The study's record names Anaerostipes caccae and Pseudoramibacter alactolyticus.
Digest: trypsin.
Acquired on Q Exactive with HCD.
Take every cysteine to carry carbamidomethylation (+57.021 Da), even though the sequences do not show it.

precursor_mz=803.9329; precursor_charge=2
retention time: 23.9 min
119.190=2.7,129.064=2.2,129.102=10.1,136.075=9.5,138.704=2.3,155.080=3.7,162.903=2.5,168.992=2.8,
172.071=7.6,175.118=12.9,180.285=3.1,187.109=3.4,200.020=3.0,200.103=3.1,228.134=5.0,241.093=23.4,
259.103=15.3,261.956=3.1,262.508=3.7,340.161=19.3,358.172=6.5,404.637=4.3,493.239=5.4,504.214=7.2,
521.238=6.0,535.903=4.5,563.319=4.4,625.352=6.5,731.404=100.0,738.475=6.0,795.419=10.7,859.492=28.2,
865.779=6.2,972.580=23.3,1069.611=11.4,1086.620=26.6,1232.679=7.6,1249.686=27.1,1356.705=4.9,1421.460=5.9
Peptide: NGSVYNLKPASSLTR - 0.99
PTMs: none; Precursor error: +2.3 ppm; Explained intensity: 83%; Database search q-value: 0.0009; Source protein: Glycosyl hydrolase family 25 (HMP0721_0693, E6MFB0); Residues: 380-394; Species: Pseudoramibacter alactolyticus; Neutral mass: 1605.851 Da; Order taken from the database: N1-G2, P9-A10, S11-T14
Ion assignments:
imm(Y)	136.075
b2	172.071
y1	175.118
int SV	187.109
int NL	228.134
b3-H2O	241.093
b3	259.103
b4-H2O	340.161
b4	358.172
a5	493.239
b5-NH3	504.214
b5	521.238
y5	563.319
y11²⁺	625.352
y7	731.404
p-NH3²⁺	795.419
y8	859.492
y9	972.580
y10-NH3	1069.611
y10	1086.620
y11-NH3	1232.679
y11	1249.686